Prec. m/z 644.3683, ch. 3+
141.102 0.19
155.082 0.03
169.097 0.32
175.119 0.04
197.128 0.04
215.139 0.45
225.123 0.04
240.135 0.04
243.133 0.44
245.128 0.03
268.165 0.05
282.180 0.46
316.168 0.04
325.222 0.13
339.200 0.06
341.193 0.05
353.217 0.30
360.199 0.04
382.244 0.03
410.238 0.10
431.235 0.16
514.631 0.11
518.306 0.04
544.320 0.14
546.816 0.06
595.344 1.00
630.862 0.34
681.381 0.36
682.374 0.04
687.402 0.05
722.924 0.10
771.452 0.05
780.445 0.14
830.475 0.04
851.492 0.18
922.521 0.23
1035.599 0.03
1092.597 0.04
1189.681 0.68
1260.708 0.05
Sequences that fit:
1. ELFPALAPGLAAVHLAGAGR (high, 99%)
Mods: none | Chemical formula: C89H143N25O23 | Calculated monoisotopic mass: 1930.0789 Da | Backbone bonds with an ion: 16 of 19 | Protein: Glycine/D-amino acid oxidase (RAM_10500, A0A9R0U7J6) | Species: Amycolatopsis mediterranei | Observed mass: 1930.083 Da | Order not fixed by the main ion series: E1-L2, G17-G19
Ions assigned:
595.344  y13^2
1189.681  y13
282.180  int. PAL
215.139  a2
243.133  b2
681.381  y7
630.862  y14^2
169.097  int. PA
353.217  int. PALA
922.521  y10
141.102  int. PA-28
851.492  y9
431.235  y5
780.445  y8
544.320  y6
514.631  y17^3
410.238  int. PGLAA
722.924  y16^2
339.200  int. LAPG
546.816  y12^2
687.402  y15^2
268.165  int. PGL
771.452  y17^2
1260.708  y14
341.193  y7^2
360.199  y4
518.306  y11^2
225.123  b2-18
175.119  y1
1035.599  y11
245.128  int. FP
155.082  int. PG

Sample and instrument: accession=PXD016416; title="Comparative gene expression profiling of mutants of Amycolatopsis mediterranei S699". The sample derives from Amycolatopsis mediterranei S699. Conditions of this sample: material: cells. Protease for the digest: trypsin. Measurements were performed with Q Exactive as the instrument.